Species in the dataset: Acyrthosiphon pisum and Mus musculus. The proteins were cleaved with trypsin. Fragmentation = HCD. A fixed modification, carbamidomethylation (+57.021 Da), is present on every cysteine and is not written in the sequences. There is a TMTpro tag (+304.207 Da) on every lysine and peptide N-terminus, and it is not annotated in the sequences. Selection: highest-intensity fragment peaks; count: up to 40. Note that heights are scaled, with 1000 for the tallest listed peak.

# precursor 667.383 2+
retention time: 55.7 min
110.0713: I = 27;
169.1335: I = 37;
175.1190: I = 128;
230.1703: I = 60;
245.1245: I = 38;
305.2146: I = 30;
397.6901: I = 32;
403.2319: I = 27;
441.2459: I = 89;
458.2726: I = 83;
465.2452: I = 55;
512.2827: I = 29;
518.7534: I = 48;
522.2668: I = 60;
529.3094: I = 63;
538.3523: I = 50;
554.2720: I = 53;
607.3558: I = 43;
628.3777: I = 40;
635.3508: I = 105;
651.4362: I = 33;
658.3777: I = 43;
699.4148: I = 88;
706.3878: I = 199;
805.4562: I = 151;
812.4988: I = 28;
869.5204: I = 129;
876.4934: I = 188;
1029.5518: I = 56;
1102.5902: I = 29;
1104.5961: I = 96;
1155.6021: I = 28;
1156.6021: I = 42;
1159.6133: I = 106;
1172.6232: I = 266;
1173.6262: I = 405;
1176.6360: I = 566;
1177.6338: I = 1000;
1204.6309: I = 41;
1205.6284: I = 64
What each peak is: 175.12 (y1), 458.27 (y4), 529.31 (y5), 628.38 (y6), 699.41 (y7), 812.50 (y8), 869.52 (y9), 465.25 (b1), 522.27 (b2), 635.35 (b3), 706.39 (b4), 805.46 (b5), 876.49 (b6), 245.12 (y2-NH3), 441.25 (y4-NH3), 512.28 (y5-NH3), 607.36 (a3), 658.38 (p-H2O^2), 305.21 (cleaved tag)
Proposed sequence: CGIAVAPVSR
P(correct): 0.99
Close rivals: none
Mods: only the fixed ones; Formula: C51[13C]7H101N15[15N]2O16S; Calculated monoisotopic mass: 1332.7508 Da; Explained intensity: 34%; Residues the ladder does not order: P7-S9